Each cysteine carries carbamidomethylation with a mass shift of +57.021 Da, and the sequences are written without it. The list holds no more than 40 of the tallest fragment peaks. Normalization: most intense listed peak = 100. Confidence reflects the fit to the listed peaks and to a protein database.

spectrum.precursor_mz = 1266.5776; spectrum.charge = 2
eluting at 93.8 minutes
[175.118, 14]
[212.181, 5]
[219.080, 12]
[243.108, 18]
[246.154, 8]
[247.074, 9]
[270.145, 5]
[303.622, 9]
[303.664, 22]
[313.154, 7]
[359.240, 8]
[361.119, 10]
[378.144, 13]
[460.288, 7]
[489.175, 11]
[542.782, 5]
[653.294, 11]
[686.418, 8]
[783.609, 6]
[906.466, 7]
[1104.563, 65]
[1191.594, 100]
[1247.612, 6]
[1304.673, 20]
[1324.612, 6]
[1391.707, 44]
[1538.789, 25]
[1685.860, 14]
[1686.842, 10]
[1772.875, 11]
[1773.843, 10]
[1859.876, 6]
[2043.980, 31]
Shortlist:
- DMNQPSSSFFSISPTSNSSATIAR, probability 90%
Mods: none; Chemical formula: C106H166N30O40S; From protein: Double-stranded RNA-binding protein Staufen homolog 2 (STAU2, Q9NUL3); Organism: Homo sapiens; Measured neutral mass: 2531.141 Da; Order not shown by the fragments: D1-M2, P5-S6, P14-T15, S16-A20
Peak labels:
175.118,y1+
246.154,y2+
359.240,y3+
460.288,y4+
906.466,y9+
1104.563,y11+
1191.594,y12+
1304.673,y13+
1391.707,y14+
1538.789,y15+
1685.860,y16+
1772.875,y17+
1859.876,y18+
2043.980,y20+
247.074,b2+
361.119,b3+
489.175,b4+
219.080,a2+
243.108,int(NQ)
653.294,int(PSSSFF)

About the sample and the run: The study covers Caenorhabditis elegans and Homo sapiens. The digestion used trypsin. MS2 spectra: HCD, acquired on Q Exactive HF.